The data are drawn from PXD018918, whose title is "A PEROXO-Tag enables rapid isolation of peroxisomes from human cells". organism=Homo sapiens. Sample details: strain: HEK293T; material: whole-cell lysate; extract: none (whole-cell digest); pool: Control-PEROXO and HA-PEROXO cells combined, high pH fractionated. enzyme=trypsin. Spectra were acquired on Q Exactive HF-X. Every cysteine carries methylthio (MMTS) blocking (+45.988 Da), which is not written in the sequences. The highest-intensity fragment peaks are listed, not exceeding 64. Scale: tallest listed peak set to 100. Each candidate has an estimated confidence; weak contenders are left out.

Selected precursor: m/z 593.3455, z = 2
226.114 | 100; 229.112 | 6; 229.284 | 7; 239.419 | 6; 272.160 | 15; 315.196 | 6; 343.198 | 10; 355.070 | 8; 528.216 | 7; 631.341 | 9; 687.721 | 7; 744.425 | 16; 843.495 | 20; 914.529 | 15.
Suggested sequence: TGLAVLELQNK
Match confidence: good, 90%
Not ruled out: -
Modified residues: none
Formula: C52H92N14O17
Calculated mass: 1184.6765 Da
Error: -0.0 ppm
Share of listed intensity explained: 36%
Bonds covered: 4 of 10
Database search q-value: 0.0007
Measured neutral mass: 1184.676 Da
Order not fixed by the main ion series: T1-L3, E7-K11
What each peak is:
226.114 | 100 (n/a); 229.112 | 6 (n/a); 229.284 | 7 (n/a); 239.419 | 6 (n/a); 272.160 | 15 (b3); 315.196 | 6 (n/a); 343.198 | 10 (b4); 355.070 | 8 (n/a); 528.216 | 7 (n/a); 631.341 | 9 (y5); 687.721 | 7 (n/a); 744.425 | 16 (y6); 843.495 | 20 (y7); 914.529 | 15 (y8).